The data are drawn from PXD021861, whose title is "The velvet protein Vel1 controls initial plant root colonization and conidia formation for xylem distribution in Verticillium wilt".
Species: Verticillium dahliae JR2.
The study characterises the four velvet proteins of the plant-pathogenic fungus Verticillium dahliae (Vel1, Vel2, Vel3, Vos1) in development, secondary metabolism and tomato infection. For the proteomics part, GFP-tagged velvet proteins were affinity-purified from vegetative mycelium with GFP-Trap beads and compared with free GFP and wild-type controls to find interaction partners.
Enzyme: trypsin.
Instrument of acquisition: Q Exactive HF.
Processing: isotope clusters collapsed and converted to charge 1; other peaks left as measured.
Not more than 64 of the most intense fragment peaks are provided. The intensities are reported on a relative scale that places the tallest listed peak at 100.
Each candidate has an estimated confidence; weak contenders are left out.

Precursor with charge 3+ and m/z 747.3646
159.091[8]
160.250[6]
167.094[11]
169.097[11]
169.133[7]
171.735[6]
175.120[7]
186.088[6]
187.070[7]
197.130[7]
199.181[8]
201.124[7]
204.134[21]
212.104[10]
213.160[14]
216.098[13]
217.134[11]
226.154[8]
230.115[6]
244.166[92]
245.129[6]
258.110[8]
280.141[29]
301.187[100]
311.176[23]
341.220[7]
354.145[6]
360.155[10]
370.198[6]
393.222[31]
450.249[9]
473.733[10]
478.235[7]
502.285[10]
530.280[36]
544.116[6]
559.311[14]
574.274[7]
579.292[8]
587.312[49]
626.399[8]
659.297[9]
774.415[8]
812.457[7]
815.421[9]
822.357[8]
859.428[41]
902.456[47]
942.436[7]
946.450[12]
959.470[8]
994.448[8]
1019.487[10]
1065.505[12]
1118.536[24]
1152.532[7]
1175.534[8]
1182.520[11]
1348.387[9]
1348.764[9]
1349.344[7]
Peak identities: none made
Match: none found